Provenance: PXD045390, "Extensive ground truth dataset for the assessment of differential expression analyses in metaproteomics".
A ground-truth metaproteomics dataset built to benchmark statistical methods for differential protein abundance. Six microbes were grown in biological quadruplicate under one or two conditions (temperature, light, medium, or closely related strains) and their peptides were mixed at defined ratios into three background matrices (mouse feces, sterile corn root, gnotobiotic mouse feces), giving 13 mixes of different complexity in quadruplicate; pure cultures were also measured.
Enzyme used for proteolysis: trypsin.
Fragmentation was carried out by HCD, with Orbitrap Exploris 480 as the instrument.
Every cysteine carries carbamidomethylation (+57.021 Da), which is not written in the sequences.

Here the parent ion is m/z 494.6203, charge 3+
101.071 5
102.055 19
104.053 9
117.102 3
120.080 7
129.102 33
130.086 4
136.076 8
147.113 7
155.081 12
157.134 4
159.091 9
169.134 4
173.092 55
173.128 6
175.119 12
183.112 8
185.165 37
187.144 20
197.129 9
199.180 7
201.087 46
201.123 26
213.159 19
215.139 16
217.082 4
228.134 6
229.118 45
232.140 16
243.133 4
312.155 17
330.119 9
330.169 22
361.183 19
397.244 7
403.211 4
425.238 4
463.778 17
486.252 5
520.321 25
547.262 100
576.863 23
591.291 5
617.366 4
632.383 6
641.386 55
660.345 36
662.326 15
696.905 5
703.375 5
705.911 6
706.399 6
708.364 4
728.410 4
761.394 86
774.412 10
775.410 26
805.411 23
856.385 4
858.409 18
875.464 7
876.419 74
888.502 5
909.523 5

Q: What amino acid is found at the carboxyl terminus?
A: The residue is arginine (R).

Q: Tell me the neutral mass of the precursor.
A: M = (m/z − 1.00728) × 3 = 1480.839 Da.

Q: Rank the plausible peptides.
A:
#1 AEELLTAVRPNIR	high, 99%

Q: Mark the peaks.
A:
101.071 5 none
102.055 19 imm E
104.053 9 none
117.102 3 none
120.080 7 none
129.102 33 none
130.086 4 none
136.076 8 none
147.113 7 none
155.081 12 none
157.134 4 none
159.091 9 none
169.134 4 none
173.092 55 a2
173.128 6 none
175.119 12 y1
183.112 8 none
185.165 37 none
187.144 20 none
197.129 9 none
199.180 7 none
201.087 46 b2
201.123 26 none
213.159 19 none
215.139 16 none
217.082 4 none
228.134 6 none
229.118 45 none
232.140 16 none
243.133 4 none
312.155 17 none
330.119 9 none
330.169 22 none
361.183 19 none
397.244 7 none
403.211 4 none
425.238 4 none
463.778 17 y8^2
486.252 5 none
520.321 25 y9^2
547.262 100 none
576.863 23 y10^2
591.291 5 none
617.366 4 none
632.383 6 y11-H2O^2
641.386 55 y11^2
660.345 36 none
662.326 15 none
696.905 5 y12-H2O^2
703.375 5 none
705.911 6 y12^2
706.399 6 none
708.364 4 none
728.410 4 none
761.394 86 none
774.412 10 none
775.410 26 none
805.411 23 none
856.385 4 none
858.409 18 none
875.464 7 none
876.419 74 none
888.502 5 none
909.523 5 y8-NH3
Further peaks fit a co-eluting peptide: IDTLWEGR (2+), giving 229.118 b2 | 232.140 y2 | 361.183 y3 | 547.262 y4 | 660.345 y5 | 761.394 y6 | 876.419 y7